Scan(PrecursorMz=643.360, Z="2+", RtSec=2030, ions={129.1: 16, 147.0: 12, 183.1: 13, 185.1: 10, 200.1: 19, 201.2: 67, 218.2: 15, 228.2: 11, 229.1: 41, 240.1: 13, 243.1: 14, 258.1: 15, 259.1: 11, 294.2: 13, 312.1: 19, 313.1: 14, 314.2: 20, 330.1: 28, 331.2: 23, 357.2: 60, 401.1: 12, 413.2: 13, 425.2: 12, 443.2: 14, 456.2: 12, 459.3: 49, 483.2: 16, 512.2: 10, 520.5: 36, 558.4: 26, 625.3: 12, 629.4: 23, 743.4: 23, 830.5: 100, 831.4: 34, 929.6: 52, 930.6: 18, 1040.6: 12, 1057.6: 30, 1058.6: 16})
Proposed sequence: VEQVSNAVGALAK
How sure: 0.99
Mods: none | Molecular formula: C55H96N16O19 | Monoisotopic mass: 1284.7038 Da | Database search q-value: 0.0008 | Neutral mass: 1284.705 Da | Peptide ends: one end was not made by the enzyme | Stretches of unproven order: V1-E2, G9-A10
Fragment ions: y1-H2O 129.1; y1 147.0; y2-H2O 200.1; a2 201.2; y2 218.2; b2 229.1; y3-NH3 314.2; y3 331.2; b3 357.2; b4 456.2; y5 459.3; y11-H2O^2 520.5; y6 558.4; y7 629.4; y8 743.4; y9 830.5; y9 isotope 831.4; y10 929.6; y10 isotope 930.6; y11-NH3 or a11 1040.6; y11 1057.6; y11 isotope 1058.6

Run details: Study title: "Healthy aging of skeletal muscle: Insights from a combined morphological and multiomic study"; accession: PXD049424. The analysed material came from Homo sapiens. Proteins were digested with trypsin. Fragmentation: HCD; instrument: Orbitrap Fusion Lumos. Fragments were measured at unit resolution, so match them within 0.5 m/z.